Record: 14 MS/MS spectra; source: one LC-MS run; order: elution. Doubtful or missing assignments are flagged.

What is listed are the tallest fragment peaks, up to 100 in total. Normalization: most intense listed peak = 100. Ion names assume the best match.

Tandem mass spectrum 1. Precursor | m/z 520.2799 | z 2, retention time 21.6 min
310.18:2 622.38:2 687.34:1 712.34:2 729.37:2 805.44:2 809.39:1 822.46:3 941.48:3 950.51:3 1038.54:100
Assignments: 950.51 b8
Match: KEHKNLAEA
Posterior probability: 60%
Probable second peptide in the scan: SEAERRPPP (2+), giving 310.18 y3, 622.38 y5, 729.37 b6, 822.46 y7

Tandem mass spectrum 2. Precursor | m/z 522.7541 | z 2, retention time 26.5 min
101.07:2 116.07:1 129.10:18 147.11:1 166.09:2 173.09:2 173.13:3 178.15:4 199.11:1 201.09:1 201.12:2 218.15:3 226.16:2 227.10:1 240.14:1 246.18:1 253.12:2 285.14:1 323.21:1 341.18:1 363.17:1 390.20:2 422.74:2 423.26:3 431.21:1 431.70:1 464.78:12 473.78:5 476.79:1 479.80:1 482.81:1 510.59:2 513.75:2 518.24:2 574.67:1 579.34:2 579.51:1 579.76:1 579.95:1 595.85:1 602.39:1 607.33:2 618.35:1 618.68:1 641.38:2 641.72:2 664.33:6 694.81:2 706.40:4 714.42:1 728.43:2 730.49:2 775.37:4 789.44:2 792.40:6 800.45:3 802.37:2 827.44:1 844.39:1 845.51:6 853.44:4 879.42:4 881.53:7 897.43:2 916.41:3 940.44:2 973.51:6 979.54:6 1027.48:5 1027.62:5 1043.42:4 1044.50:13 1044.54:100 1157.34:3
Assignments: 166.09 y1, 253.12 y2, 518.24 y4, 802.37 y6, 916.41 y7, 664.33 b5, 792.40 b6, 879.42 b7, 363.17 y3-H2O, 775.37 b6-NH3, 431.21 b7-H2O++, 431.70 b7-NH3++, 513.75 parent-H2O++, 1044.50 parent, 101.07 Imm-Q
Match: KNHFHQSF
Posterior probability: 90%
Matched intensity: 17%; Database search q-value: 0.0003

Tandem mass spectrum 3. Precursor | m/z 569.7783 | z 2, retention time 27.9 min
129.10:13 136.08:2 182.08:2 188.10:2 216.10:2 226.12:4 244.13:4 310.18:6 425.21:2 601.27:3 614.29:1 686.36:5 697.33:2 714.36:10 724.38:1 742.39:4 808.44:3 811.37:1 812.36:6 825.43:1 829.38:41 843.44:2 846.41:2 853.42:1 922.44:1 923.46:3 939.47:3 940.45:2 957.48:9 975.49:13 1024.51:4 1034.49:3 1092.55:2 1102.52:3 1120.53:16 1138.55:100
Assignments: 182.08 y1, 310.18 y2, 425.21 y3, 808.44 y6, 923.46 y7, 1024.51 y8, 216.10 b2, 601.27 b5, 714.36 b6, 829.38 b7, 957.48 b8, 697.33 b6-NH3, 811.37 b7-H2O, 812.36 b7-NH3, 939.47 b8-H2O, 940.45 b8-NH3, 188.10 a2, 686.36 a6, 1138.55 parent, 136.08 Imm-Y
Match: NTDRNIDKY
Posterior probability: 99%
Matched intensity: 74%; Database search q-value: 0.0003

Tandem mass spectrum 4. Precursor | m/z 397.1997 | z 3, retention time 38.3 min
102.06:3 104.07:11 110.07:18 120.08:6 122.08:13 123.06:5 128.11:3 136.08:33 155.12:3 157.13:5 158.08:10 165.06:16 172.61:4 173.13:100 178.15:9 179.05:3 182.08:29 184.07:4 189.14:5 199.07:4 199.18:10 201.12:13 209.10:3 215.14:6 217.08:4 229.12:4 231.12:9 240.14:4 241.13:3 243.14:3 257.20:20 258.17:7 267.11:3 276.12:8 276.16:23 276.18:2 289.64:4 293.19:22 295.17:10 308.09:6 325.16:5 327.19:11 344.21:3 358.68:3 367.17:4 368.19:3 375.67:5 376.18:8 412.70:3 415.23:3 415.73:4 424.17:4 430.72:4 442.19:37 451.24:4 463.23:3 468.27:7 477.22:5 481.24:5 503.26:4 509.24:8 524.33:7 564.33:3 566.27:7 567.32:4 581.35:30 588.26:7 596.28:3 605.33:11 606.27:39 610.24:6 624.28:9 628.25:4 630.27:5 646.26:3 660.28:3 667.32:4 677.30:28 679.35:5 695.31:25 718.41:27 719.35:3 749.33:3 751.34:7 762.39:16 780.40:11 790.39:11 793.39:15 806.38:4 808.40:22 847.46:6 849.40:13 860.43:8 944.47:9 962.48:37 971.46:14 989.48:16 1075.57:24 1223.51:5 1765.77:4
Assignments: 182.08 y1, 295.17 y2, 503.26 y4, 860.43 y7, 430.72 y7++, 989.48 y8, 368.19 y9+++, 201.12 b2, 412.70 b7++, 971.46 y8-H2O, 806.38 b7-H2O, 173.13 a2, 451.24 int. NKHA, 102.06 Imm-E, 110.07 Imm-H, 136.08 Imm-Y
Match: SLEDNKHALY
Posterior probability: 99%
Matched intensity: 26%; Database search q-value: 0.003

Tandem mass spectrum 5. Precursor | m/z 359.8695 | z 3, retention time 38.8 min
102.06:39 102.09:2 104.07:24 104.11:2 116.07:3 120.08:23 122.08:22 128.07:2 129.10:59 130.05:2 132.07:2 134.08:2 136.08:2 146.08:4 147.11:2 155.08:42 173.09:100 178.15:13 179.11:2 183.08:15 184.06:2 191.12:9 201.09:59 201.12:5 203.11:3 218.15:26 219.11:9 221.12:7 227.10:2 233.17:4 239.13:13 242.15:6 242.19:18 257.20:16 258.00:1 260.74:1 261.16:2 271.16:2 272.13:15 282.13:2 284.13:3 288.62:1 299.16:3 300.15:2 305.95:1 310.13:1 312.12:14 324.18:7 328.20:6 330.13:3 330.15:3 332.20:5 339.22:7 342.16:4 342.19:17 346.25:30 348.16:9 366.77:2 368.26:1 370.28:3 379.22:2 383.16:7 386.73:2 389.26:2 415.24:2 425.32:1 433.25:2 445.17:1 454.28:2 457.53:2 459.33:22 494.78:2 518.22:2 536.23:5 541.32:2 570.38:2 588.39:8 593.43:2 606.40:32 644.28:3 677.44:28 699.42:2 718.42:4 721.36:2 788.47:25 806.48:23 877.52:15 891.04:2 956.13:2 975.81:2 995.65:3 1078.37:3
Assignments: 218.15 y2, 346.25 y3, 459.33 y4, 606.40 y5, 677.44 y6, 339.22 y6++, 806.48 y7, 877.52 y8, 201.09 b2, 272.13 b3, 494.78 b9++, 201.12 y2-NH3, 788.47 y7-H2O, 183.08 b2-H2O, 383.16 b4-H2O, 173.09 a2, 191.12 int. AF-CO, 219.11 int. AF, 233.17 int. FL-CO, 242.19 int. LK, 257.20 int. KK, 261.16 int. FL, 312.12 int. EAE-H2O, 330.13 int. EAE, 330.15 int. EAF-H2O, 332.20 int. AFL, 348.16 int. EAF, 370.28 int. LKK, 389.26 int. FLK, 102.06 Imm-E, 120.08 Imm-F
Match: AEAEAFLKKA
Posterior probability: 99%
Matched intensity: 63%; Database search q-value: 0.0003

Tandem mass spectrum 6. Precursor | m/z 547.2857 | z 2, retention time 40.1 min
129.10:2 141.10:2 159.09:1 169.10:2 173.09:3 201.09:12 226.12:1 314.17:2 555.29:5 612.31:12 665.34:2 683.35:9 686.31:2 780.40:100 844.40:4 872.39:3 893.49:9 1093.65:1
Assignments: 555.29 y5, 612.31 y6, 683.35 y7, 780.40 y8, 893.49 y9, 201.09 b2, 314.17 b3, 665.34 y7-H2O, 173.09 a2, 141.10 int. PA-CO, 169.10 int. PA, 226.12 int. PAG
Match: AEIPAGPGREP
Posterior probability: 99%
Matched intensity: 92%; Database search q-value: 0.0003

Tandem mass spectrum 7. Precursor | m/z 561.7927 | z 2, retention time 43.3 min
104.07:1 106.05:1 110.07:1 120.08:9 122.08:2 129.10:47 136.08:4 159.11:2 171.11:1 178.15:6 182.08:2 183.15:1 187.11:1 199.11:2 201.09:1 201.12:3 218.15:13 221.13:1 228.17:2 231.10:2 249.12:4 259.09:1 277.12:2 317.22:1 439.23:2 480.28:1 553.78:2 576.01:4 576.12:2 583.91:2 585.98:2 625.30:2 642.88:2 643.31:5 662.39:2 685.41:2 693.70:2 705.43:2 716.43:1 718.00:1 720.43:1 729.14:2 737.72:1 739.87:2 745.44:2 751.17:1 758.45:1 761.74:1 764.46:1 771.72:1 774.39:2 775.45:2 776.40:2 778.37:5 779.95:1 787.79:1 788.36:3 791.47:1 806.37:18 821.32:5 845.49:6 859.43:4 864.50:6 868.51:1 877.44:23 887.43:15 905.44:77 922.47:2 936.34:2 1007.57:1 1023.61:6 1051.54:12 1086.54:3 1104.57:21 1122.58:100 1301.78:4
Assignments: 218.15 y2, 317.22 y3, 480.28 y4, 864.50 y7, 259.09 b2, 643.31 b5, 806.37 b6, 905.44 b7, 201.12 y2-NH3, 625.30 b5-H2O, 788.36 b6-H2O, 887.43 b7-H2O, 231.10 a2, 778.37 a6, 877.44 a7, 1122.58 parent, 136.08 Imm-Y
Match: EELRDYVKA
Posterior probability: 98%
Matched intensity: 58%; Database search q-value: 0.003

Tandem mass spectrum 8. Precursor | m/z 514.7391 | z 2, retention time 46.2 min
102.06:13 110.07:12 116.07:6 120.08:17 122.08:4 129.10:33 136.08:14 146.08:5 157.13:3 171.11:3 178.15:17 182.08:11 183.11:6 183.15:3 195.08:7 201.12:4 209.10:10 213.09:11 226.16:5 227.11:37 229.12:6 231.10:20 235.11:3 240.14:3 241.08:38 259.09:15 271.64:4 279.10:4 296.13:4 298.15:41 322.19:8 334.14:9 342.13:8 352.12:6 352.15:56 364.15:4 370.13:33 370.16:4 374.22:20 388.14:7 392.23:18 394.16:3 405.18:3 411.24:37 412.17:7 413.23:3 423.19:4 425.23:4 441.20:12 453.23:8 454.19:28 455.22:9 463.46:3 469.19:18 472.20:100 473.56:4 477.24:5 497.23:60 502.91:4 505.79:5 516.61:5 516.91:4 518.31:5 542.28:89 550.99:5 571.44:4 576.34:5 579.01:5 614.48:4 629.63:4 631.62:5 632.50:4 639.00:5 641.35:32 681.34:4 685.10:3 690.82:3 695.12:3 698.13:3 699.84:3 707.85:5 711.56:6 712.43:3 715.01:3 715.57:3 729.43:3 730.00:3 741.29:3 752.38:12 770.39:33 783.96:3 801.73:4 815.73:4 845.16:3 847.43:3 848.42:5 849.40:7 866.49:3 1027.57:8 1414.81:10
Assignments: 227.11 y2, 298.15 y3, 411.24 y4, 542.28 y5, 271.64 y5++, 641.35 y6, 770.39 y7, 259.09 b2, 388.14 b3, 209.10 y2-H2O, 752.38 y7-H2O, 241.08 b2-H2O, 370.13 b3-H2O, 469.19 b4-H2O, 102.06 a1, 231.10 a2, 322.19 int. IAH, 453.23 int. MIAH, 110.07 Imm-H
Match: EEEVMIAHA
Posterior probability: 99%
Matched intensity: 40%; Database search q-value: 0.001

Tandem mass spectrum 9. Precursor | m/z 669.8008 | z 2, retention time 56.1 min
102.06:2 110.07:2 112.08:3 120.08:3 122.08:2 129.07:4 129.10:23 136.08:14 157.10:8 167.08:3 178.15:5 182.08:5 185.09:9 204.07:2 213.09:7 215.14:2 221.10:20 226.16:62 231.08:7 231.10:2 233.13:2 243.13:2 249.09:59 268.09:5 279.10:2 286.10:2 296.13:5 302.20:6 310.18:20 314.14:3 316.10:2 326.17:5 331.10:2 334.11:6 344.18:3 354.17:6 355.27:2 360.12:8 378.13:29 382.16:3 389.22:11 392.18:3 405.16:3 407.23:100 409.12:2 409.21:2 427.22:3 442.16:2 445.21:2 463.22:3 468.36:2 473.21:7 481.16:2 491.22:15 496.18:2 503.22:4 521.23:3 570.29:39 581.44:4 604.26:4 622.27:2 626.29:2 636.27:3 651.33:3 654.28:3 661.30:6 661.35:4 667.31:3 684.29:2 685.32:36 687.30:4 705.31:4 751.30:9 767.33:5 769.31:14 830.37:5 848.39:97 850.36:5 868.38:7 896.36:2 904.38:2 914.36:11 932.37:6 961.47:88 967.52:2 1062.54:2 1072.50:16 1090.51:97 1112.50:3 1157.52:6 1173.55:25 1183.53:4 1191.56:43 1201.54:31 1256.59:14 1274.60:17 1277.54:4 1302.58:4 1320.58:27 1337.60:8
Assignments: 182.08 y1, 310.18 y2, 407.23 y3, 570.29 y4, 685.32 y5, 848.39 y6, 961.47 y7, 1090.51 y8, 1191.56 y9, 249.09 b2, 378.13 b3, 491.22 b4, 654.28 b5, 769.31 b6, 932.37 b7, 1157.52 b9, 389.22 y3-H2O, 667.31 y5-H2O, 830.37 y6-H2O, 1072.50 y8-H2O, 1173.55 y9-H2O, 185.09 b2-CH4SO, 231.08 b2-H2O, 314.14 b3-CH4SO, 360.12 b3-H2O, 427.22 b4-CH4SO, 473.21 b4-H2O, 636.27 b5-H2O, 705.31 b6-CH4SO, 751.30 b6-H2O, 868.38 b7-CH4SO, 914.36 b7-H2O, 221.10 a2, 463.22 a4, 626.29 a5, 904.38 a7, 213.09 int. TE-H2O, 215.14 int. EL-CO, 226.16 int. PK, 231.10 int. TE, 243.13 int. EL, 279.10 int. YD, 326.17 int. TEL-H2O, 344.18 int. TEL, 392.18 int. LYD, 442.16 int. YDY, 521.23 int. ELYD, 102.06 Imm-E, 136.08 Imm-Y
Match: M[Oxidation]TELYDYPKY
Posterior probability: 99%
Matched intensity: 77%; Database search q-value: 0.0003

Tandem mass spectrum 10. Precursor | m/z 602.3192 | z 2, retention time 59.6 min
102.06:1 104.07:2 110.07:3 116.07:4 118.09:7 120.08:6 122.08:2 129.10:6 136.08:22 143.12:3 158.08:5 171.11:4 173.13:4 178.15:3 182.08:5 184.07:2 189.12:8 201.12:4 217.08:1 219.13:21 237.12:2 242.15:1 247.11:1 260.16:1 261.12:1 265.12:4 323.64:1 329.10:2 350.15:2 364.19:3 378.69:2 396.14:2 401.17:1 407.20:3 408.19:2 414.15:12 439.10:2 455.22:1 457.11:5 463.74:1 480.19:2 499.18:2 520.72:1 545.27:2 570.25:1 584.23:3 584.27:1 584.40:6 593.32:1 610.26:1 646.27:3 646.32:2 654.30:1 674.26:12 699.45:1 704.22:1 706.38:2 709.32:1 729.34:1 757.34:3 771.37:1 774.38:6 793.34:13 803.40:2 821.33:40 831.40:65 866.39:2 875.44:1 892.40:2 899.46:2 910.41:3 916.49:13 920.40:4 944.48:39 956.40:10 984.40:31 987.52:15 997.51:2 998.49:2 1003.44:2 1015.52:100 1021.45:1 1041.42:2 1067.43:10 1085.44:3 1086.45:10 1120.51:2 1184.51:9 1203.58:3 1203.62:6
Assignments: 189.12 y2, 260.16 y3, 916.49 y9, 545.27 b4, 646.32 b5, 774.38 b6, 831.40 b7, 944.48 b8, 1015.52 b9, 171.11 y2-H2O, 242.15 y3-H2O, 899.46 y9-NH3, 378.69 b6-H2O++, 407.20 b7-H2O++, 463.74 b8-H2O++, 997.51 b9-H2O, 998.49 b9-NH3, 803.40 a7, 987.52 a9, 593.32 parent-H2O++
Match: RMWATQGLAVA
Posterior probability: 99%
Matched intensity: 44%; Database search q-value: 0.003

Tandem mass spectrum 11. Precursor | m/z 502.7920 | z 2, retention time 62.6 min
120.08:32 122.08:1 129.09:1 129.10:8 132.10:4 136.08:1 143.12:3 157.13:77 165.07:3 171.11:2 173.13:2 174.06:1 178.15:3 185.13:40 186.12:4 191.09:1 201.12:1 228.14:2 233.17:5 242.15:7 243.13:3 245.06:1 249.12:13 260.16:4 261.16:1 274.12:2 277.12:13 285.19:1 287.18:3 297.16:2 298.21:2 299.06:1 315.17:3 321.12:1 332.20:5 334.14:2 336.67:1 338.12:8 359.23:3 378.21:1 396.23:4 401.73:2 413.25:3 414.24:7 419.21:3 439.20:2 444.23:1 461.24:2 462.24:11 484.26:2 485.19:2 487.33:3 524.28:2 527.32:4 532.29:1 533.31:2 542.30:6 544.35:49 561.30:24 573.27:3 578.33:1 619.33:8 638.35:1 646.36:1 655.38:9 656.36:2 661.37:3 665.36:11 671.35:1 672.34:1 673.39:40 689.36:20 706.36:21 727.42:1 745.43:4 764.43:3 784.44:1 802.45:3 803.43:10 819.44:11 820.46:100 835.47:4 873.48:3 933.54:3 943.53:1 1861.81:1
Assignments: 132.10 y1, 260.16 y2, 359.23 y3, 487.33 y4, 544.35 y5, 673.39 y6, 820.46 y7, 933.54 y8, 185.13 b2, 332.20 b3, 461.24 b4, 646.36 b6, 745.43 b7, 873.48 b8, 242.15 y2-H2O, 243.13 y2-NH3, 527.32 y5-NH3, 655.38 y6-H2O, 656.36 y6-NH3, 802.45 y7-H2O, 803.43 y7-NH3, 401.73 y7-H2O++, 315.17 b6-NH3++, 727.42 b7-H2O, 157.13 a2, 186.12 int. GK, 228.14 int. VQ, 233.17 int. LF-CO, 249.12 int. FE-CO, 261.16 int. LF, 277.12 int. FE, 285.19 int. GKV, 334.14 int. FEG, 413.25 int. GKVQ, 414.24 int. EGKV, 462.24 int. FEGK, 120.08 Imm-F
Match: ALFEGKVQL
Posterior probability: 99%
Matched intensity: 71%; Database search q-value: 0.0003

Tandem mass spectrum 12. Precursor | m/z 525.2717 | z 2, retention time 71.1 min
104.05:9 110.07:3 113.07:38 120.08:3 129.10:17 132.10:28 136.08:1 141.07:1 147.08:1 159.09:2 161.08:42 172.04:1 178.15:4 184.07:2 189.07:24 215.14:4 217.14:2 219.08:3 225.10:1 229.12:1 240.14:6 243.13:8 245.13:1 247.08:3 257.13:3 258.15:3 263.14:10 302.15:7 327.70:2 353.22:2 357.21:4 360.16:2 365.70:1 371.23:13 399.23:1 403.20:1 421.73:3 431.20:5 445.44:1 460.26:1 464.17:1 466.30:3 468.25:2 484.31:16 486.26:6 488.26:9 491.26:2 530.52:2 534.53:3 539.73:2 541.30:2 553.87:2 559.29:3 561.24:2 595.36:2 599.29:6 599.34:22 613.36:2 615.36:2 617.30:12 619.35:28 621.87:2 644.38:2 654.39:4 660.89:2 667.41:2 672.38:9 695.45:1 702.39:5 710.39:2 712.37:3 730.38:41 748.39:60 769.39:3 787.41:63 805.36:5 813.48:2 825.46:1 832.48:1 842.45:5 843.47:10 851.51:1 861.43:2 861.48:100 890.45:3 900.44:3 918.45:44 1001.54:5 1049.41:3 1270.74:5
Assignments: 132.10 y1, 263.14 y2, 491.26 y4, 619.35 y5, 748.39 y6, 861.48 y7, 189.07 b2, 302.15 b3, 431.20 b4, 559.29 b5, 672.38 b6, 787.41 b7, 918.45 b8, 245.13 y2-H2O, 360.16 y3-H2O, 730.38 y6-H2O, 365.70 y6-H2O++, 843.47 y7-H2O, 769.39 b7-H2O, 900.44 b8-H2O, 161.08 a2, 403.20 a4, 644.38 a6, 890.45 a8, 215.14 int. LE-CO, 219.08 int. DM-CO, 229.12 int. ID, 240.14 int. EK-H2O, 243.13 int. LE, 247.08 int. DM, 258.15 int. EK, 353.22 int. LEK-H2O, 357.21 int. KID, 371.23 int. LEK, 484.31 int. LEKI, 486.26 int. EKID, 488.26 int. KIDM, 104.05 Imm-M
Match: GMLEKIDMI
Posterior probability: 99%
Matched intensity: 74%; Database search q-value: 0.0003

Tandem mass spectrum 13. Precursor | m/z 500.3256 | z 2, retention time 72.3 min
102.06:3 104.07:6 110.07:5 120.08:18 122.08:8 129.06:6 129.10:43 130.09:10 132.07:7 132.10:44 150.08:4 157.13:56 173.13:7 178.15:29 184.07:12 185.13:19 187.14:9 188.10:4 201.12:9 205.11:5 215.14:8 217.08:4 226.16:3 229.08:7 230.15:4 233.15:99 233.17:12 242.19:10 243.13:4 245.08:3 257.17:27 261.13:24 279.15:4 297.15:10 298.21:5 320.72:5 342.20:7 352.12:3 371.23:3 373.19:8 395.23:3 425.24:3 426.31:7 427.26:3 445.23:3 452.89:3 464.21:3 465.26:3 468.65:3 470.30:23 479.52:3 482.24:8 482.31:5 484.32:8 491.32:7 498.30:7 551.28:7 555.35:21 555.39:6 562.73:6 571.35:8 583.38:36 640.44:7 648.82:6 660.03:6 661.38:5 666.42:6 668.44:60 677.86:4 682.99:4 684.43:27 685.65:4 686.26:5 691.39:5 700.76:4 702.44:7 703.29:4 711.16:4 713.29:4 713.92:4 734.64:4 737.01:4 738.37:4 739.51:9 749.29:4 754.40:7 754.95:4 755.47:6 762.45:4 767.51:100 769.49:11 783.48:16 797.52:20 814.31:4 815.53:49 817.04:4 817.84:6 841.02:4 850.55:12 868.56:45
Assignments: 132.10 y1, 233.15 y2, 702.44 y6, 815.53 y7, 185.13 b2, 298.21 b3, 426.31 b4, 555.35 b5, 668.44 b6, 767.51 b7, 868.56 b8, 215.14 y2-H2O, 684.43 y6-H2O, 797.52 y7-H2O, 850.55 b8-H2O, 157.13 a2, 640.44 a6, 739.51 a7, 491.32 parent-H2O++, 173.13 int. VT-CO, 201.12 int. VT, 242.19 int. LK, 243.13 int. EL, 342.20 int. ELV, 371.23 int. LKE, 470.30 int. KELV, 484.32 int. ILKE, 102.06 Imm-E
Match: AILKELVTL
Posterior probability: 99%
Matched intensity: 56%; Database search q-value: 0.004

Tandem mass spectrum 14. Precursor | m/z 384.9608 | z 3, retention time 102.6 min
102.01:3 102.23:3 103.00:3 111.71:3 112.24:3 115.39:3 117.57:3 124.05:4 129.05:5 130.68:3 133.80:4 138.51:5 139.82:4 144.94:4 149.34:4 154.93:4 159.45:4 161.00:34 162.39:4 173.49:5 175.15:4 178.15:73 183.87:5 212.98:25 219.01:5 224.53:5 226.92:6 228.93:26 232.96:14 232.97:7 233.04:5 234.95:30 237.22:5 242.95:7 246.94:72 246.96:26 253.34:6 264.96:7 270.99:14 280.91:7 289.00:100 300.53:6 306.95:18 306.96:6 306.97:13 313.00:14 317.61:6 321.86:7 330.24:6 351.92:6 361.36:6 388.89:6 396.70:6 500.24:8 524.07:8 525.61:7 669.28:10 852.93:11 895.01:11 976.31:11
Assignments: -
Match: no reliable match

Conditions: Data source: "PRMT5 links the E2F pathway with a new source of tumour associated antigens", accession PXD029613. organism=Homo sapiens. Experimental condition: strain: HCT116; material: colon cancer cells. The peptides under study were measured in the absence of a protease digestion step. The experiment used Orbitrap Fusion Lumos as its mass spectrometer.